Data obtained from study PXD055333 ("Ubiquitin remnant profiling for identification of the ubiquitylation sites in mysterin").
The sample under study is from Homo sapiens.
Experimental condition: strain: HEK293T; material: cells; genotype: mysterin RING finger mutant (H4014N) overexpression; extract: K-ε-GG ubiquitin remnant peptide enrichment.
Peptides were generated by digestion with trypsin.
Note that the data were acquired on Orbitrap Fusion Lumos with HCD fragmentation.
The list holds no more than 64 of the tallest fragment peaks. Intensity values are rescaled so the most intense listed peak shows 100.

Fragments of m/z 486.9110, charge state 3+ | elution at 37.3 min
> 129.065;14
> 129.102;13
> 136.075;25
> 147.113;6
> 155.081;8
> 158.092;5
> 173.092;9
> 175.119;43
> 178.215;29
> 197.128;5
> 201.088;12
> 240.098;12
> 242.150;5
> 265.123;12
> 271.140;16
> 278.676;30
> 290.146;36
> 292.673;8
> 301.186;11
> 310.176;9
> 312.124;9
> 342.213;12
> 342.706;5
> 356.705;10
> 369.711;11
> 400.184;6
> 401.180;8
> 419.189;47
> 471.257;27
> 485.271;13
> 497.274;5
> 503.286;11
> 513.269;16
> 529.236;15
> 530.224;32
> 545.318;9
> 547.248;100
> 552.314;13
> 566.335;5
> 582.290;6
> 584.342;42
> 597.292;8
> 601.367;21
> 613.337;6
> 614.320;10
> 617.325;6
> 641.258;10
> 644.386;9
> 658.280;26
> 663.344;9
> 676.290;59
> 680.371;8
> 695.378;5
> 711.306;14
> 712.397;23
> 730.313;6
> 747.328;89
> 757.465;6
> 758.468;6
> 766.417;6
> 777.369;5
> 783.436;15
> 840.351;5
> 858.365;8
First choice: VK[GG]ELQAEQEDR
Probability correct: 98%
PTMs: a diglycine remnant of ubiquitin on K2 | Backbone bonds with an ion: 9 of 10 | Protein match: Vigilin (HDLBP, Q00341) | Location: 1038-1048 | Observed mass: 1457.711 Da | Residues the ladder does not order: V1-K2
Marked peaks:
| m/z | ion |
|---|---|
| 158.092 | y1-NH3 |
| 173.092 | internal AE-CO |
| 175.119 | y1 |
| 201.088 | internal AE |
| 242.150 | internal LQ |
| 265.123 | y4-H2O++ |
| 290.146 | y2 |
| 292.673 | b4++ |
| 342.213 | b2 |
| 356.705 | b5++ |
| 401.180 | y3-H2O |
| 419.189 | y3 |
| 471.257 | b3 |
| 485.271 | internal K[GG]EL |
| 529.236 | y4-H2O |
| 530.224 | y4-NH3 |
| 547.248 | y4 |
| 566.335 | b4-H2O |
| 584.342 | b4 |
| 658.280 | y5-H2O |
| 676.290 | y5 |
| 695.378 | b5-NH3 |
| 712.397 | b5 |
| 747.328 | y6 |
| 766.417 | b6-NH3 |
| 783.436 | b6 |
| 858.365 | y7-NH3 |